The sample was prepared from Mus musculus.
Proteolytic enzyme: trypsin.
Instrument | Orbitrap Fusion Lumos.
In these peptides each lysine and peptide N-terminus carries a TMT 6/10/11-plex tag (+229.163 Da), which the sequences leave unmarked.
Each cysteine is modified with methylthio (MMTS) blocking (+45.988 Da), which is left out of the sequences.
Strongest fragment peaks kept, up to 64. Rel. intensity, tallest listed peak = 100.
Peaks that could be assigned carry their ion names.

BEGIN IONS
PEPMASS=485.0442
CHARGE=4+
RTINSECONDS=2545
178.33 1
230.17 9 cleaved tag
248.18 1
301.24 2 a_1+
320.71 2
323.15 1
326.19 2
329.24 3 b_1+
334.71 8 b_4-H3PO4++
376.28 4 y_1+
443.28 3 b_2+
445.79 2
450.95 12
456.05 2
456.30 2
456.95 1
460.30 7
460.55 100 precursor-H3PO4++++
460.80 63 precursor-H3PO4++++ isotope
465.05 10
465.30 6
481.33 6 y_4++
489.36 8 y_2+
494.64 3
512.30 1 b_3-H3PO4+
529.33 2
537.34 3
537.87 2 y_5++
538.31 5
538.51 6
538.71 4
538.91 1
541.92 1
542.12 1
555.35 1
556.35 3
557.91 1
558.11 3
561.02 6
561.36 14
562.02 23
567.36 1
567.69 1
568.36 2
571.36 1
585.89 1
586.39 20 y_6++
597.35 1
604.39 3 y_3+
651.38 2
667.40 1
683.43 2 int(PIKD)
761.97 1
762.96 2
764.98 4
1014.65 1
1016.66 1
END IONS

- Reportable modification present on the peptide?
  Yes. Modification entry: phosphorylation on S3.

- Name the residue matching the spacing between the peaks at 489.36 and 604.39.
  A difference of 115.03 is observed; it matches aspartate (D), residue mass 115.03.

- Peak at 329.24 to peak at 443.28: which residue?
  The residue mass of asparagine (N) is 114.04, which matches the gap of 114.04.

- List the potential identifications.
  - VNS(ph)RPIKDLK | high, 99%

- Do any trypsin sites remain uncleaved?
  1 missed: after K7.

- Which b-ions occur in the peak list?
  b1 and b2.